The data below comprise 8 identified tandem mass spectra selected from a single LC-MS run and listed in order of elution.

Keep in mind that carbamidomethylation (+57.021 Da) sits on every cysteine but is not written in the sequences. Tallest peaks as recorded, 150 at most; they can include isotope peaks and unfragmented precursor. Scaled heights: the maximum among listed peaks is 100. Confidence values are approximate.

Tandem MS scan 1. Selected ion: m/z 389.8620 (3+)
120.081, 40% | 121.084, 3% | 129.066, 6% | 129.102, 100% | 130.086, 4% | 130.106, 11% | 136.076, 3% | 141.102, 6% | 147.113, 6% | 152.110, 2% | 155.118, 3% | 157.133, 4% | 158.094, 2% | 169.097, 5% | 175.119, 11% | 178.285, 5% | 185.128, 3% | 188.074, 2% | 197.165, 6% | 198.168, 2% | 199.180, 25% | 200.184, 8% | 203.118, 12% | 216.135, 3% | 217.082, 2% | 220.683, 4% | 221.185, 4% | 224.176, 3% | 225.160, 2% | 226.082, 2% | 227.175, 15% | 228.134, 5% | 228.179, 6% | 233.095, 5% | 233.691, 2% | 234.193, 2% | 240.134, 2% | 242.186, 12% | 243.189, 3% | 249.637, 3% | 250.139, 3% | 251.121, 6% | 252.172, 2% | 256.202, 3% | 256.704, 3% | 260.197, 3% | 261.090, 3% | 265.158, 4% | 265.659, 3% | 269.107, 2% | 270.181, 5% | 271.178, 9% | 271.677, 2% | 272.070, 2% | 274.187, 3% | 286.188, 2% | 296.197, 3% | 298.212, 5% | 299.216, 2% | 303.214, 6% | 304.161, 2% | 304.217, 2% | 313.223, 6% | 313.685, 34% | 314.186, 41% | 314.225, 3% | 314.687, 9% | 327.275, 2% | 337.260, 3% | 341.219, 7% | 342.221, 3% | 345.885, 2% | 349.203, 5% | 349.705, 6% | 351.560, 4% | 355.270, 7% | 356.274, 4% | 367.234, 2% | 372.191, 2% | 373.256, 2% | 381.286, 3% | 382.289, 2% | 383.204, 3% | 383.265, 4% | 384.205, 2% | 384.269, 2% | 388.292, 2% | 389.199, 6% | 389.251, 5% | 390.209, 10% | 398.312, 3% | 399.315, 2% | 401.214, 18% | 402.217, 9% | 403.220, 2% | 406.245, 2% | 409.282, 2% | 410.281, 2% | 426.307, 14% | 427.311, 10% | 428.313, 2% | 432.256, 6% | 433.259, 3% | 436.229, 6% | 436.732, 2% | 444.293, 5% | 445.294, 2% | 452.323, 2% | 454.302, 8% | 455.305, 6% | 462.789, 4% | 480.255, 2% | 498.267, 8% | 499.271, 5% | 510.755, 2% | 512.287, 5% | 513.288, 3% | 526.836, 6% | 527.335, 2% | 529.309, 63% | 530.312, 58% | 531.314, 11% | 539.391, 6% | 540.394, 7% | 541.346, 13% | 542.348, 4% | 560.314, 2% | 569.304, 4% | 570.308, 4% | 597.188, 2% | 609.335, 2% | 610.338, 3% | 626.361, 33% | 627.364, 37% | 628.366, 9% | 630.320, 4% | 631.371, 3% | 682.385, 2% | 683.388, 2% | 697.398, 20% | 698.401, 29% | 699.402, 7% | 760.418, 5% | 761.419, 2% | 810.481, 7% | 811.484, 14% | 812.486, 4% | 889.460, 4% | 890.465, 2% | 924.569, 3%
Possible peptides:
1. FMEENEKLK, probability 90%
Share of listed intensity explained: 18%
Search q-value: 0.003
Species: Mus musculus
Neutral mass: 1166.564 Da
Ion assignments: 147.113 [y(1)] | 260.197 [y(2)] | 631.371 [y(5)] | 760.418 [y(6)] | 889.460 [y(7)] | 510.755 [y(8)²⁺] | 129.102 [y(1)-H2O] | 130.086 [y(1)-NH3] | 436.229 [y(7)-H2O²⁺] | 251.121 [a(2)] | 120.081 [immonium F] | 121.084 [immonium F M+1] | 130.106 [y(1)-H2O M+1] | 436.732 [y(7)-H2O²⁺ M+1] | 761.419 [y(6) M+1] | 890.465 [y(7) M+1]
Probable second peptide in the scan: IKIIAPPERK [z=3] - 242.186 [b(2)] | 303.214 [y(2)] | 355.270 [b(3)] | 432.256 [y(3)] | 529.309 [y(4)] | 539.391 [b(5)] | 626.361 [y(5)] | 697.398 [y(6)] | 810.481 [y(7)]

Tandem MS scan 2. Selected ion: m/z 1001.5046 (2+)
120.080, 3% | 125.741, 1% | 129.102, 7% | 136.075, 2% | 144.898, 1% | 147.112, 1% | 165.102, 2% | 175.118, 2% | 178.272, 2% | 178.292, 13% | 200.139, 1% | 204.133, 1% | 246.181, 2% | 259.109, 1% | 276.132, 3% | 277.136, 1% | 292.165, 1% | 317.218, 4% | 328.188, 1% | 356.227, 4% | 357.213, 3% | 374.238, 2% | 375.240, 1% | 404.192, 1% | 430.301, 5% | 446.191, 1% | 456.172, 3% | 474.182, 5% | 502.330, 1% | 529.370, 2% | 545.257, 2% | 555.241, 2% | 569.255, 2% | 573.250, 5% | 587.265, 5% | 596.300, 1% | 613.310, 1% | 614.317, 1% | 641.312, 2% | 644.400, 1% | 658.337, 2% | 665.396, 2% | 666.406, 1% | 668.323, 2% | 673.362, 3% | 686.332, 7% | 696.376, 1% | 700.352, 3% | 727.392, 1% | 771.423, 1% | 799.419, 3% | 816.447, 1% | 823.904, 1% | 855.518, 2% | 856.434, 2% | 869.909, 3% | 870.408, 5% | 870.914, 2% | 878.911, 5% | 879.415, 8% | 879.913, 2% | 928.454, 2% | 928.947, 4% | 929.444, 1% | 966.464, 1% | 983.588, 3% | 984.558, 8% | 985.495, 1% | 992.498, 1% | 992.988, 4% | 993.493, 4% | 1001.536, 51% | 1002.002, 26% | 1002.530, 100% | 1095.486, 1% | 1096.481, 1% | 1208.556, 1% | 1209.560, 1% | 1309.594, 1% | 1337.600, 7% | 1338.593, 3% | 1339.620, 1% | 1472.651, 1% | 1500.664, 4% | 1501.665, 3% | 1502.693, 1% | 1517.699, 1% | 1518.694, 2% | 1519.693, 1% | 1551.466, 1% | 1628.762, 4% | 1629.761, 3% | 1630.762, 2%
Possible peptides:
1. FQQAGYRDEIEYKQVK, probability 99%
Share of listed intensity explained: 25%
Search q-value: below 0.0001
Species: Mus musculus
Neutral mass: 2000.995 Da
Ion assignments: 147.112 [y(1)] | 246.181 [y(2)] | 374.238 [y(3)] | 502.330 [y(4)] | 665.396 [y(5)] | 276.132 [b(2)] | 404.192 [b(3)] | 1095.486 [b(9)] | 1208.556 [b(10)] | 1337.600 [b(11)] | 1500.664 [b(12)] | 1628.762 [b(13)] | 878.911 [b(14)²⁺] | 928.454 [b(15)²⁺] | 129.102 [y(1)-H2O] | 356.227 [y(3)-H2O] | 357.213 [y(3)-NH3] | 259.109 [b(2)-NH3] | 869.909 [b(14)-H2O²⁺] | 870.408 [b(14)-NH3²⁺] | 992.498 [precursor-H2O²⁺] | 992.988 [precursor-NH3²⁺] | 120.080 [immonium F] | 136.075 [immonium Y] | 277.136 [b(2) M+1] | 375.240 [y(3) M+1] | 870.914 [b(14)-NH3²⁺ M+1] | 879.415 [b(14)²⁺ M+1] | 879.913 [b(14)²⁺ M+2] | 993.493 [precursor-NH3²⁺ M+1] | 1096.481 [b(9) M+1] | 1209.560 [b(10) M+1] | 1338.593 [b(11) M+1] | 1501.665 [b(12) M+1] | 1629.761 [b(13) M+1] | 1630.762 [b(13) M+2]

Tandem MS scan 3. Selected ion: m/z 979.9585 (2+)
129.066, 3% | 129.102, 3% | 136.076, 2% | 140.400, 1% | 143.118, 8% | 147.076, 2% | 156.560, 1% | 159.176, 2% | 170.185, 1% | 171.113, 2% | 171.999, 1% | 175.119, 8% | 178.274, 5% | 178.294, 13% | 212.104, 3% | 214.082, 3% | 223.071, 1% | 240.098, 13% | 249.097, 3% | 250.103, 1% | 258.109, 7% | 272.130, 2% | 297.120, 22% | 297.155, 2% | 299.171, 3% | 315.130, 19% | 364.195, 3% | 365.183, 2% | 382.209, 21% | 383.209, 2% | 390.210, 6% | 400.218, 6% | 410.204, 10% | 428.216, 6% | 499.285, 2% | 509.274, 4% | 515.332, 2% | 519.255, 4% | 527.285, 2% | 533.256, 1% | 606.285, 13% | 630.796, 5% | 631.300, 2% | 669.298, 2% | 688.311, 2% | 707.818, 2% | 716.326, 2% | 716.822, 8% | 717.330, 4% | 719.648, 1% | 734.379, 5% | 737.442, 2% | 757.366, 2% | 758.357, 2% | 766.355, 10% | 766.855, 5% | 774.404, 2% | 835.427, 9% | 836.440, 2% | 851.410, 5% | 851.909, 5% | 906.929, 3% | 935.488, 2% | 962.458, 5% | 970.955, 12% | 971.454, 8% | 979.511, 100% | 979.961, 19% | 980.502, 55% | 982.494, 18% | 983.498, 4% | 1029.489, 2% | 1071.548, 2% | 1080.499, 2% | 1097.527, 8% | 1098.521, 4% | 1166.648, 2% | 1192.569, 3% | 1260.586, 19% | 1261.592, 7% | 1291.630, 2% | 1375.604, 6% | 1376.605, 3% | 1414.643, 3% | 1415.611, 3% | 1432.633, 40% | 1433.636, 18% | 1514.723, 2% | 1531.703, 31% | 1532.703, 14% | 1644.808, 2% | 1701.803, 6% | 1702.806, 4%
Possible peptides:
1. EQGIVGDYDFTKSESQR, probability 99%
Share of listed intensity explained: 60%
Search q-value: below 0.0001
Species: Mus musculus
Neutral mass: 1957.902 Da
Ion assignments: 175.119 [y(1)] | 390.210 [y(3)] | 519.255 [y(4)] | 606.285 [y(5)] | 734.379 [y(6)] | 835.427 [y(7)] | 982.494 [y(8)] | 1097.527 [y(9)] | 1260.586 [y(10)] | 630.796 [y(10)²⁺] | 1375.604 [y(11)] | 688.311 [y(11)²⁺] | 1432.633 [y(12)] | 716.822 [y(12)²⁺] | 1531.703 [y(13)] | 766.355 [y(13)²⁺] | 1701.803 [y(15)] | 851.410 [y(15)²⁺] | 258.109 [b(2)] | 315.130 [b(3)] | 428.216 [b(4)] | 527.285 [b(5)] | 1080.499 [y(9)-NH3] | 1415.611 [y(12)-NH3] | 707.818 [y(12)-H2O²⁺] | 906.929 [y(16)-NH3²⁺] | 240.098 [b(2)-H2O] | 297.120 [b(3)-H2O] | 410.204 [b(4)-H2O] | 509.274 [b(5)-H2O] | 400.218 [a(4)] | 499.285 [a(5)] | 970.955 [precursor-H2O²⁺] | 979.961 [precursor²⁺] | 143.118 [internal-GI-CO] | 171.113 [internal-GI] | 299.171 [internal-QGI] | 136.076 [immonium Y] | 631.300 [y(10)²⁺ M+1] | 717.330 [y(12)²⁺ M+1] | 766.855 [y(13)²⁺ M+1] | 851.909 [y(15)²⁺ M+1] | 971.454 [precursor-H2O²⁺ M+1] | 983.498 [y(8) M+1] | 1261.592 [y(10) M+1] | 1376.605 [y(11) M+1] | 1433.636 [y(12) M+1] | 1532.703 [y(13) M+1] | 1702.806 [y(15) M+1]

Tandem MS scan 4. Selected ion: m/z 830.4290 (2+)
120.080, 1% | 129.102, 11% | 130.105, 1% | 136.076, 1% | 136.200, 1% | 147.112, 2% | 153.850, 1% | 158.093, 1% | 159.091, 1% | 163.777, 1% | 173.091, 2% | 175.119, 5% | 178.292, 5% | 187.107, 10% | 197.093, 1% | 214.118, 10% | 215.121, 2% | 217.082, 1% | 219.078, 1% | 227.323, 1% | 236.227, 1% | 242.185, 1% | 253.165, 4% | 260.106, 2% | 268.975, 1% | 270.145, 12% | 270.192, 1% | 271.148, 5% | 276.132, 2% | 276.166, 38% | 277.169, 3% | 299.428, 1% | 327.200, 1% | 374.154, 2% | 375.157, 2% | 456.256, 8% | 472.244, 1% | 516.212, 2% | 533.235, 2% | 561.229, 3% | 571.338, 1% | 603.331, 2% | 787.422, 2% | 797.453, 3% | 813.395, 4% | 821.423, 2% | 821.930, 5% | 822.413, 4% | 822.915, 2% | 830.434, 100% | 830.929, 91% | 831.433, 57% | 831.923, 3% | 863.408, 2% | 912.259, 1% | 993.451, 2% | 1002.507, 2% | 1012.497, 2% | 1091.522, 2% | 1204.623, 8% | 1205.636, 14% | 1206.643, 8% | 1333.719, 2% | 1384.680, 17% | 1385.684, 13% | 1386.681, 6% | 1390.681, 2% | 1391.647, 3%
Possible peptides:
1. IRADIVENQVMDTR, probability 90%
Share of listed intensity explained: 24%
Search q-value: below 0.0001
Species: Mus musculus
Neutral mass: 1658.843 Da
Ion assignments: 175.119 [y(1)] | 276.166 [y(2)] | 863.408 [y(7)] | 1091.522 [y(9)] | 1204.623 [y(10)] | 1390.681 [y(12)] | 270.192 [b(2)] | 456.256 [b(4)] | 797.453 [b(7)] | 1384.680 [b(12)] | 158.093 [y(1)-NH3] | 253.165 [b(2)-NH3] | 821.423 [precursor-H2O²⁺] | 821.930 [precursor-NH3²⁺] | 217.082 [internal-DT] | 277.169 [y(2) M+1] | 1385.684 [b(12) M+1] | 1386.681 [b(12) M+2]

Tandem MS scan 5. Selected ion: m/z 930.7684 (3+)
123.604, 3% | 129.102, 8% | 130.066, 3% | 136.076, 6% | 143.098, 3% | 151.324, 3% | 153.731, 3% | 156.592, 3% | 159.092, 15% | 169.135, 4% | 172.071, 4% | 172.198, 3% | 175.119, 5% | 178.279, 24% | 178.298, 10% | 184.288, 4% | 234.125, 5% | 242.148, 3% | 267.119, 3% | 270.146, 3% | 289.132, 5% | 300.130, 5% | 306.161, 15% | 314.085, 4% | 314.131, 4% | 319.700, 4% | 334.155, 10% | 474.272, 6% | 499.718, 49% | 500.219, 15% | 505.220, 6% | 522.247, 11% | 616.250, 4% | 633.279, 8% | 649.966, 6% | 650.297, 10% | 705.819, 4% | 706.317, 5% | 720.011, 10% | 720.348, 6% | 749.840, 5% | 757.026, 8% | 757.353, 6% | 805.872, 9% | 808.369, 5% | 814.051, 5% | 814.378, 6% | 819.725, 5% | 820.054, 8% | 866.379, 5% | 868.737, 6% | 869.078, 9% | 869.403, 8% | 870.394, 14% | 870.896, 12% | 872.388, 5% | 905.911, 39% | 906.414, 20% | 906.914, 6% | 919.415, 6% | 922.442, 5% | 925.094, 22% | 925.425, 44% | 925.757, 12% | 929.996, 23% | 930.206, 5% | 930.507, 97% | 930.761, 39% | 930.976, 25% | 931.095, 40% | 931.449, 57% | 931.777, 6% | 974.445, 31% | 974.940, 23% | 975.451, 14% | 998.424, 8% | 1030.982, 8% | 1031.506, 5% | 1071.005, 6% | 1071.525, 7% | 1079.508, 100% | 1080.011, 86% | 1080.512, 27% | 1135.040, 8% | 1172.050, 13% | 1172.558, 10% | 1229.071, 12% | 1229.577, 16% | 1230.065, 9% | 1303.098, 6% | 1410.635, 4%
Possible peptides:
1. WFNGQPIHAELSPVTDFREACCR, probability 99%
Share of listed intensity explained: 61%
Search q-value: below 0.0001
Species: Mus musculus
Neutral mass: 2789.283 Da
Ion assignments: 175.119 [y(1)] | 998.424 [y(7)] | 499.718 [y(7)²⁺] | 1410.635 [y(11)] | 705.819 [y(11)²⁺] | 805.872 [y(13)²⁺] | 870.394 [y(14)²⁺] | 905.911 [y(15)²⁺] | 974.445 [y(16)²⁺] | 1030.982 [y(17)²⁺] | 1079.508 [y(18)²⁺] | 1172.050 [y(20)²⁺] | 1229.071 [y(21)²⁺] | 868.737 [y(22)³⁺] | 334.155 [b(2)] | 505.220 [b(4)] | 633.279 [b(5)] | 1071.005 [y(18)-NH3²⁺] | 1135.040 [y(19)-NH3²⁺] | 616.250 [b(5)-NH3] | 306.161 [a(2)] | 925.094 [precursor-NH3³⁺] | 930.761 [precursor³⁺] | 172.071 [internal-NG] | 300.130 [internal-NGQ] | 159.092 [immonium W] | 500.219 [y(7)²⁺ M+1] | 706.317 [y(11)²⁺ M+1] | 869.078 [y(22)³⁺ M+1] | 870.896 [y(14)²⁺ M+1] | 906.414 [y(15)²⁺ M+1] | 906.914 [y(15)²⁺ M+2] | 925.425 [precursor-NH3³⁺ M+1] | 925.757 [precursor-NH3³⁺ M+2] | 931.095 [precursor³⁺ M+1] | 974.940 [y(16)²⁺ M+1] | 1080.011 [y(18)²⁺ M+1] | 1080.512 [y(18)²⁺ M+2] | 1172.558 [y(20)²⁺ M+1] | 1229.577 [y(21)²⁺ M+1]

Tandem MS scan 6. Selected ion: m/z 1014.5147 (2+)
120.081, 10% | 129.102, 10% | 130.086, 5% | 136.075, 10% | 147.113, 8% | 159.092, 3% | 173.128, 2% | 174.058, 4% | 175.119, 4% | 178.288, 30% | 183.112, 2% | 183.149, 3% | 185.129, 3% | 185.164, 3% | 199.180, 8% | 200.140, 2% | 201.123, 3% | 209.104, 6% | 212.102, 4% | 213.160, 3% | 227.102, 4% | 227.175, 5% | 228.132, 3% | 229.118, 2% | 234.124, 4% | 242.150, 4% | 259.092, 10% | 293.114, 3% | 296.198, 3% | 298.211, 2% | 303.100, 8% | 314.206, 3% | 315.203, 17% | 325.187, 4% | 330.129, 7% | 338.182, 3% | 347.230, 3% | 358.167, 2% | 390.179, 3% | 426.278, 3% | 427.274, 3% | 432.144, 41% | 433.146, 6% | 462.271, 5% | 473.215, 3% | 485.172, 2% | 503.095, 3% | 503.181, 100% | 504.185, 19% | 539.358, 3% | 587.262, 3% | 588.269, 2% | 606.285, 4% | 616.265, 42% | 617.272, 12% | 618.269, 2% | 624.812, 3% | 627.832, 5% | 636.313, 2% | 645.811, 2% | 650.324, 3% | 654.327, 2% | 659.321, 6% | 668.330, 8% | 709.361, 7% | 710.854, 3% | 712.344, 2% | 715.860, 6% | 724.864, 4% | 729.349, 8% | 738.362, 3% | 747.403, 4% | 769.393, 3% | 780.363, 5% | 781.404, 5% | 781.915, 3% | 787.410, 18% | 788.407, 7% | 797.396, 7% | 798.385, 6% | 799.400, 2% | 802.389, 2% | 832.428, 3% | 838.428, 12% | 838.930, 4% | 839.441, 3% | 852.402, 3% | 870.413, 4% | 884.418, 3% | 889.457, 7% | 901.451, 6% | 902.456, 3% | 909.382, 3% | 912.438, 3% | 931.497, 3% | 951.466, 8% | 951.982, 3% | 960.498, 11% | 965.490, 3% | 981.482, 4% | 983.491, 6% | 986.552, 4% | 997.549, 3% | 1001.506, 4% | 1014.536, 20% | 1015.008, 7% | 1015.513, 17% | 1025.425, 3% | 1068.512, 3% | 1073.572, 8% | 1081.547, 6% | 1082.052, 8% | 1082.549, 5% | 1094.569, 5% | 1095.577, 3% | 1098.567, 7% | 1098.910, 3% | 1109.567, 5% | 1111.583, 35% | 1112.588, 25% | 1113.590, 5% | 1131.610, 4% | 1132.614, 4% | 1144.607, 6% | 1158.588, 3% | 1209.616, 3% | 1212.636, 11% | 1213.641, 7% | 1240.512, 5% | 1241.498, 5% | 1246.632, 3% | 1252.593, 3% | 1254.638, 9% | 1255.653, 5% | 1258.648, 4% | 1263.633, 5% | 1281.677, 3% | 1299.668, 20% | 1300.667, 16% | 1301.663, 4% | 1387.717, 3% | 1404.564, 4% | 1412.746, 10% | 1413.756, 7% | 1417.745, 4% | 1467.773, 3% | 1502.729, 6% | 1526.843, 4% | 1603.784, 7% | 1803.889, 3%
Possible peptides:
1. (+42.01)-MEEALLSTPINPNNFPAK, probability 99%
Share of listed intensity explained: 53%
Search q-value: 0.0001
Species: Mus musculus
Neutral mass: 2027.015 Da
Ion assignments: 147.113 [y(1)] | 315.203 [y(3)] | 462.271 [y(4)] | 787.410 [y(7)] | 901.451 [y(8)] | 1111.583 [y(10)] | 1212.636 [y(11)] | 1299.668 [y(12)] | 1412.746 [y(13)] | 174.058 [b(1)] | 303.100 [b(2)] | 432.144 [b(3)] | 503.181 [b(4)] | 616.265 [b(5)] | 729.349 [b(6)] | 129.102 [y(1)-H2O] | 130.086 [y(1)-NH3] | 200.140 [y(2)-H2O] | 201.123 [y(2)-NH3] | 884.418 [y(8)-NH3] | 1094.569 [y(10)-NH3] | 485.172 [b(4)-H2O] | 588.269 [a(5)] | 185.129 [internal-AL] | 199.180 [internal-LL-CO] | 212.102 [internal-NP] | 227.175 [internal-LL] | 228.132 [internal-IN] | 259.092 [internal-EE] | 296.198 [internal-LLS-H2O] | 298.211 [internal-ALL] | 314.206 [internal-LLS] | 325.187 [internal-PIN] | 330.129 [internal-EEA] | 473.215 [internal-PNNF] | 650.324 [internal-PINPNN] | 120.081 [immonium F] | 433.146 [b(3) M+1] | 504.185 [b(4) M+1] | 617.272 [b(5) M+1] | 788.407 [y(7) M+1] | 902.456 [y(8) M+1] | 1095.577 [y(10)-NH3 M+1] | 1112.588 [y(10) M+1] | 1113.590 [y(10) M+2] | 1213.641 [y(11) M+1] | 1300.667 [y(12) M+1] | 1301.663 [y(12) M+2] | 1413.756 [y(13) M+1]

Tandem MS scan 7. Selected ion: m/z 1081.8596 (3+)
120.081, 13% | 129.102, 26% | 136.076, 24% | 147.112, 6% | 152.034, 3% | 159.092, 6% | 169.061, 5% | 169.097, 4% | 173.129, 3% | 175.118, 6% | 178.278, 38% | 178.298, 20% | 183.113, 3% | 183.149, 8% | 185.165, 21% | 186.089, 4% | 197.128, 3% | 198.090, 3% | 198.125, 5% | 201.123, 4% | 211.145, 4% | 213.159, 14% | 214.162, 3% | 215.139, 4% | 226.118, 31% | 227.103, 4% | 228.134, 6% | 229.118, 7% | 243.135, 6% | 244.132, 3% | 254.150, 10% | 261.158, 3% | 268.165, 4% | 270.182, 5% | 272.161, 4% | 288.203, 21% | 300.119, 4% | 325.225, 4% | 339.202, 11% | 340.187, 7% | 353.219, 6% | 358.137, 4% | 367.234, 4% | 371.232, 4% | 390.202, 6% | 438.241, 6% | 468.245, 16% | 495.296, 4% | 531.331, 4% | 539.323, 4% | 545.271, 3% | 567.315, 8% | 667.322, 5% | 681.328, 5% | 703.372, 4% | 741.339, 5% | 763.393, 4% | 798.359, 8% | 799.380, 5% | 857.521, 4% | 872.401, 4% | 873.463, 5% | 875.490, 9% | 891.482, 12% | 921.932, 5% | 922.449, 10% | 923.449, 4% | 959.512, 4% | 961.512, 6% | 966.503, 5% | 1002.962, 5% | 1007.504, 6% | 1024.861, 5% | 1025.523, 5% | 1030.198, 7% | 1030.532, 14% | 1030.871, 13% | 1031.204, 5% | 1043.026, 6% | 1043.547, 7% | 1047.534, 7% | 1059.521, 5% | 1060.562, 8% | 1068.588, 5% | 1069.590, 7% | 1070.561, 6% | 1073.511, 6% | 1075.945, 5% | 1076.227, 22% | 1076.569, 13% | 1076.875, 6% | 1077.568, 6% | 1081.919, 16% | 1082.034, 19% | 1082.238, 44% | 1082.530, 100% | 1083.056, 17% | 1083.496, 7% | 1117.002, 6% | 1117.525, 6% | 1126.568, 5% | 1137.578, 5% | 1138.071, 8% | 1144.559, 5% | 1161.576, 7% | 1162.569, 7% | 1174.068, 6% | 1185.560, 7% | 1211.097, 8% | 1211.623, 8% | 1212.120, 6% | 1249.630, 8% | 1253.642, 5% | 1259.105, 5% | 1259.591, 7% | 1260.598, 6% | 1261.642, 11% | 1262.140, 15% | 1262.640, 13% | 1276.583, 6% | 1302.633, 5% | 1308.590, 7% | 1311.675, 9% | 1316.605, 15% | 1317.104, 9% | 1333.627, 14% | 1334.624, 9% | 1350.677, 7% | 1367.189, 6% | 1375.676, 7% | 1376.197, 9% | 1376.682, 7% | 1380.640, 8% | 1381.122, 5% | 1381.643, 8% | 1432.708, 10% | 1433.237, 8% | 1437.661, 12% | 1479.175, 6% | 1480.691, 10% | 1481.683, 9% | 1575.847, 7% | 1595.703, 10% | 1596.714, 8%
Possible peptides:
1. VLGTLENGNLDLYFVDFGDNGDCALKDLR, probability 99%
Share of listed intensity explained: 25%
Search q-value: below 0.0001
Species: Mus musculus
Neutral mass: 3242.557 Da
Ion assignments: 175.118 [y(1)] | 288.203 [y(2)] | 531.331 [y(4)] | 875.490 [y(7)] | 438.241 [y(7)²⁺] | 1047.534 [y(9)] | 1161.576 [y(10)] | 1276.583 [y(11)] | 1333.627 [y(12)] | 667.322 [y(12)²⁺] | 1480.691 [y(13)] | 1595.703 [y(14)] | 798.359 [y(14)²⁺] | 1002.962 [y(17)²⁺] | 1059.521 [y(18)²⁺] | 1117.002 [y(19)²⁺] | 1259.105 [y(22)²⁺] | 1380.640 [y(24)²⁺] | 213.159 [b(2)] | 270.182 [b(3)] | 371.232 [b(4)] | 1126.568 [b(11)] | 1144.559 [y(10)-NH3] | 1259.591 [y(11)-NH3] | 1316.605 [y(12)-NH3] | 1479.175 [y(26)-NH3²⁺] | 353.219 [b(4)-H2O] | 185.165 [a(2)] | 254.150 [internal-LGT-H2O] | 272.161 [internal-LGT] | 120.081 [immonium F] | 136.076 [immonium Y] | 214.162 [b(2) M+1] | 1162.569 [y(10) M+1] | 1260.598 [y(11)-NH3 M+1] | 1334.624 [y(12) M+1] | 1481.683 [y(13) M+1] | 1596.714 [y(14) M+1]

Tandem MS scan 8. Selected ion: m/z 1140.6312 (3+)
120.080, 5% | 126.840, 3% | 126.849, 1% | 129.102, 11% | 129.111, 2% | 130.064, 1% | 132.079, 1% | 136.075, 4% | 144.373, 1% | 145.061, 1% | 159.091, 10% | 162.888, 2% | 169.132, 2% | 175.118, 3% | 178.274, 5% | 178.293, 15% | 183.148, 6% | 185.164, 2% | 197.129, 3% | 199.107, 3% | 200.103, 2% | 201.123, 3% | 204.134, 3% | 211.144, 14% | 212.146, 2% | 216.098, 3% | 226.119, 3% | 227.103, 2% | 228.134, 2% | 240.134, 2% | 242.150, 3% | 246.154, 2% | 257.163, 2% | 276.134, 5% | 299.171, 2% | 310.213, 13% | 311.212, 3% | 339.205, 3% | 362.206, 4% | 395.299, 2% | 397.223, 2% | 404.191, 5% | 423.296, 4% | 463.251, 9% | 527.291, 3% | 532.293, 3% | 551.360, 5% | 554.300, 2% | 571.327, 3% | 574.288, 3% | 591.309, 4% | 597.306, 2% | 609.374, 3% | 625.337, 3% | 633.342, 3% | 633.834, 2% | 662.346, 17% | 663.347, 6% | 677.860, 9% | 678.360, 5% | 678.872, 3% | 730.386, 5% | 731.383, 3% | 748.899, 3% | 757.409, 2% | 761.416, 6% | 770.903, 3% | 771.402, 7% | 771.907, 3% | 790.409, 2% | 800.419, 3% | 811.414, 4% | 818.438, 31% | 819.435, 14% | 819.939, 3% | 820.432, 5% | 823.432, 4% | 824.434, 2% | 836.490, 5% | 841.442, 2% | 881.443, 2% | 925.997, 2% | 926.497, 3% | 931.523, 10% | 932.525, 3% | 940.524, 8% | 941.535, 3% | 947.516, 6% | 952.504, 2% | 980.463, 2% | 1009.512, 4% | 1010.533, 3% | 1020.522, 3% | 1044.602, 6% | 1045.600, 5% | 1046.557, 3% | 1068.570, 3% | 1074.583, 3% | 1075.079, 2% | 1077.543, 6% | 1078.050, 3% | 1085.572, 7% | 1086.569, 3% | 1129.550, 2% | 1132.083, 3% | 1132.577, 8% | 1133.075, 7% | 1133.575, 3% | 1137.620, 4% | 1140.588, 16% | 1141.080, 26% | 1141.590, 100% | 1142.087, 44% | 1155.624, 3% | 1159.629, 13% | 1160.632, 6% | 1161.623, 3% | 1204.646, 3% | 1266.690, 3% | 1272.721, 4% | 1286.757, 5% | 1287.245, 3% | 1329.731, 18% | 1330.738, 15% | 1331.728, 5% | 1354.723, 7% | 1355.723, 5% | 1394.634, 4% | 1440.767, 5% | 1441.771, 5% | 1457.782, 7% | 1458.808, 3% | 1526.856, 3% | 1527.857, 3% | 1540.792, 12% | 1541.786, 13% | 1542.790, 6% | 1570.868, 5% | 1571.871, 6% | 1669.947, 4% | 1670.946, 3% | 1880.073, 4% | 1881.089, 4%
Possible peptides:
1. AGFQKPTPIQSQAWPIVLQGIDLIGVAQTGTGK, probability 99%
Share of listed intensity explained: 51%
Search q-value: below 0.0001
Species: Mus musculus
Neutral mass: 3418.872 Da
Ion assignments: 204.134 [y(2)] | 362.206 [y(4)] | 463.251 [y(5)] | 591.309 [y(6)] | 662.346 [y(7)] | 761.416 [y(8)] | 818.438 [y(9)] | 931.523 [y(10)] | 1044.602 [y(11)] | 1159.629 [y(12)] | 1272.721 [y(13)] | 1329.731 [y(14)] | 1457.782 [y(15)] | 1570.868 [y(16)] | 1669.947 [y(17)] | 1880.073 [y(19)] | 276.134 [b(3)] | 404.191 [b(4)] | 532.293 [b(5)] | 730.386 [b(7)] | 940.524 [b(9)] | 1068.570 [b(10)] | 1155.624 [b(11)] | 1354.723 [b(13)] | 677.860 [b(13)²⁺] | 1540.792 [b(14)] | 770.903 [b(14)²⁺] | 1074.583 [b(20)²⁺] | 129.102 [y(1)-H2O] | 574.288 [y(6)-NH3] | 800.419 [y(9)-H2O] | 1440.767 [y(15)-NH3] | 1137.620 [b(11)-H2O] | 633.342 [b(12)-H2O²⁺] | 633.834 [b(12)-NH3²⁺] | 183.148 [internal-PI-CO] | 199.107 [internal-PT] | 200.103 [internal-QA] | 211.144 [internal-PI] | 216.098 [internal-QS] | 228.134 [internal-GVA] | 242.150 [internal-IQ] | 257.163 [internal-QK] | 299.171 [internal-LQG] | 310.213 [internal-PIV] | 339.205 [internal-PIQ] | 397.223 [internal-WPI] | 423.296 [internal-PIVL] | 120.080 [immonium F] | 159.091 [immonium W] | 212.146 [internal-PI M+1] | 663.347 [y(7) M+1] | 678.360 [b(13)²⁺ M+1] | 731.383 [b(7) M+1] | 819.435 [y(9) M+1] | 820.432 [y(9) M+2] | 932.525 [y(10) M+1] | 941.535 [b(9) M+1] | 1045.600 [y(11) M+1] | 1075.079 [b(20)²⁺ M+1] | 1160.632 [y(12) M+1] | 1330.738 [y(14) M+1] | 1355.723 [b(13) M+1] | 1441.771 [y(15)-NH3 M+1] | 1541.786 [b(14) M+1] | 1542.790 [b(14) M+2] | 1571.871 [y(16) M+1] | 1670.946 [y(17) M+1] | 1881.089 [y(19) M+1]

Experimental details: The sample derives from Mus musculus. Sample details: material: chromatoid body from testis; genotype: Smg6 germ-cell conditional knockout (Ngn3-Cre); extract: DDX4 immunoprecipitation (chromatoid body isolation). The protease here was trypsin. Data were collected with HCD fragmentation on LTQ Orbitrap Elite.